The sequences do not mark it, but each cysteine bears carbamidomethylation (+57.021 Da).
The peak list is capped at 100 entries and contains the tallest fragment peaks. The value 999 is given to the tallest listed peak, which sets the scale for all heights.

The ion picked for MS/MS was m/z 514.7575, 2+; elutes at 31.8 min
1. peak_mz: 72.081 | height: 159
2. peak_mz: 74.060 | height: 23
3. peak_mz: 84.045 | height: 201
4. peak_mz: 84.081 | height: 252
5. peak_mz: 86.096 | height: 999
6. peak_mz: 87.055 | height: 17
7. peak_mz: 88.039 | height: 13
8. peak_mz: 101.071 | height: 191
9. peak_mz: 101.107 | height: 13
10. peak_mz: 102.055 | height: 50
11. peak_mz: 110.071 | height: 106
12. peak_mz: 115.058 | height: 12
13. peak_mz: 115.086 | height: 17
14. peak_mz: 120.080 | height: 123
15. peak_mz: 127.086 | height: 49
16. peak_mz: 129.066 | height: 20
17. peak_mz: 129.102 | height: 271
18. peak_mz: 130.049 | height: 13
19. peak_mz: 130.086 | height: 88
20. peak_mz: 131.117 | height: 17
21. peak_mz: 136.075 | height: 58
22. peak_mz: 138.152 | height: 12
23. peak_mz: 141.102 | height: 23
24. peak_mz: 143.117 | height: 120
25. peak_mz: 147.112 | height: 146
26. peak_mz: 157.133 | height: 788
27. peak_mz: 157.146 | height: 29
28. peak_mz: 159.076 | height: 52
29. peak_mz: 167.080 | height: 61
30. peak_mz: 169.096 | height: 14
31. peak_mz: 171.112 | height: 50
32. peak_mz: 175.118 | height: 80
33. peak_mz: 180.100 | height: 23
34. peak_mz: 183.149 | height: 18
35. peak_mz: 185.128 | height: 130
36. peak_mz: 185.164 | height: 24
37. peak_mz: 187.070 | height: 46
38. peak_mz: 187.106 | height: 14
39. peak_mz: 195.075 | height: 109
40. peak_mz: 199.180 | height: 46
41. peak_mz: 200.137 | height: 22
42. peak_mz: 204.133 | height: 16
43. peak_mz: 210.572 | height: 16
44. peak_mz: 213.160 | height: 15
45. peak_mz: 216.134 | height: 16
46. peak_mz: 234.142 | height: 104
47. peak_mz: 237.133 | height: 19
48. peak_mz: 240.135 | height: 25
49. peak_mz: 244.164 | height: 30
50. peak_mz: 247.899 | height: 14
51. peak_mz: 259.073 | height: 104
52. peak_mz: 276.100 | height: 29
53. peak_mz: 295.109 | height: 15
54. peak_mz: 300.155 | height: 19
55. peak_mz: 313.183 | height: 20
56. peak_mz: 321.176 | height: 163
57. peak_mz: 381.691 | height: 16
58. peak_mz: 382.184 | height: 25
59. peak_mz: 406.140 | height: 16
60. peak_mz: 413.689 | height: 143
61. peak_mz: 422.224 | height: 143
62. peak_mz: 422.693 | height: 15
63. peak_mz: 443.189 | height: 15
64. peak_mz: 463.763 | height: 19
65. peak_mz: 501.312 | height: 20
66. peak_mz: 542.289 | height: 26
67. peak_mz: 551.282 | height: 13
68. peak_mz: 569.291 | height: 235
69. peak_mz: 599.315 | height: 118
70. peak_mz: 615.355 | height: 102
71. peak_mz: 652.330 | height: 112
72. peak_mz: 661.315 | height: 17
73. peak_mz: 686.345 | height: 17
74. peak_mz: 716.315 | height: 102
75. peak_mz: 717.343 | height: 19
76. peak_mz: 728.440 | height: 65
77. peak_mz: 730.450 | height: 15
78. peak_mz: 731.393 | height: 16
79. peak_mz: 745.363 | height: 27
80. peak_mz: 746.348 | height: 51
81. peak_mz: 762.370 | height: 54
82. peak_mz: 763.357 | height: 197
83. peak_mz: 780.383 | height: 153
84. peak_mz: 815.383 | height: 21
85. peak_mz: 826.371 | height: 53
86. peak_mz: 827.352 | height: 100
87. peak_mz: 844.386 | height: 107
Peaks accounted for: 147.112 (y(1) +K) | 234.142 (y(2) +S) | 321.176 (y(3) +S) | 422.224 (y(4) +T) | 569.291 (y(5) +F) | 716.315 (y(6) +M[Oxidation]) | 844.386 (y(7) +Q) | 422.693 (y(7) 2+) | 185.128 (b(2) +AI) | 313.183 (b(3) +Q) | 129.102 (y(1)-H2O) | 130.086 (y(1)-NH3) | 216.134 (y(2)-H2O) | 551.282 (y(5)-H2O) | 652.330 (y(6)-CH4SO) | 780.383 (y(7)-CH4SO) | 826.371 (y(7)-H2O) | 827.352 (y(7)-NH3) | 413.689 (y(7)-H2O 2+) | 443.189 (b(4)-NH3) | 157.133 (a(2)) | 276.100 (QM[Oxidation] internal) | 295.109 (M[Oxidation]F internal) | 74.060 (Imm-T) | 84.045 (Imm-Q-NH3) | 84.081 (Imm-K-NH3) | 86.096 (Imm-L/I) | 101.071 (Imm-Q) | 101.107 (Imm-K) | 120.080 (Imm-F)
First choice: AIQM[Oxidation]FTSSK
Probability correct: 99%
Modified residues: oxidation on M4
Molecular formula: C44H73N11O15S
Calculated mass: 1027.5008 Da
Error: -0.4 ppm
Neutral mass: 1027.500 Da

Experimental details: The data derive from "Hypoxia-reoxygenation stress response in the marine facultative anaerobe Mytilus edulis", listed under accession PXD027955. The material is from Mytilus edulis. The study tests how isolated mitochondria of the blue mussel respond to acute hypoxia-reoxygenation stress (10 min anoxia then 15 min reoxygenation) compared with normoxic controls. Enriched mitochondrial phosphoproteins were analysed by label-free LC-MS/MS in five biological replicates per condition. Experimental condition: material: digestive gland mitochondria; extract: phosphoprotein enrichment; treatment: normoxic control. Digestion protease: trypsin. Acquisition instrument: Q Exactive.